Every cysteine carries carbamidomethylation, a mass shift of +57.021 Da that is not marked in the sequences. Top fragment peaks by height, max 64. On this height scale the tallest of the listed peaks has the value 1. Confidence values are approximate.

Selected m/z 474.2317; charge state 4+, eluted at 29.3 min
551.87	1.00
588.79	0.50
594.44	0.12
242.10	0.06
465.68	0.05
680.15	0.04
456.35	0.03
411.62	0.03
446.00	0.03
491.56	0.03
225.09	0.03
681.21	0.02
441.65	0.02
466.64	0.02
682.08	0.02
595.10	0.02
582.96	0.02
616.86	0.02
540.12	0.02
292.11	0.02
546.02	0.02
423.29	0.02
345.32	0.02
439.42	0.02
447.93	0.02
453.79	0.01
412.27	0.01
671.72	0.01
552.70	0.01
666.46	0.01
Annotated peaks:
ion	m/z
y9(2+)	616.86
y12(3+)	551.87
y13(3+)	594.44
b2	242.10
b2-NH3	225.09
Matches: {"IQYQEYHMQHLFTR": "99%"}
Elemental formula: C86H124N24O23S
Theoretical neutral mass: 1892.8992 Da
Explained intensity: 54%
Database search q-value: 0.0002
Source protein: Uncharacterized protein (Tb07.13M20.50, Q57YD4)
Location: 98-111
Residues whose order the peaks leave open: Y3-E5, Y6-R14

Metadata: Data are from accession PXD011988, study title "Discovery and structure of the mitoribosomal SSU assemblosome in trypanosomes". Source species: Trypanosoma brucei brucei TREU927. The sample: strain: TREU927; material: affinity-purified mitoribosomal small subunit assembly intermediate. Proteolysis was carried out with trypsin. MS instrument: LTQ Orbitrap Elite. Low-resolution MS/MS; allow 0.5 m/z on fragment masses.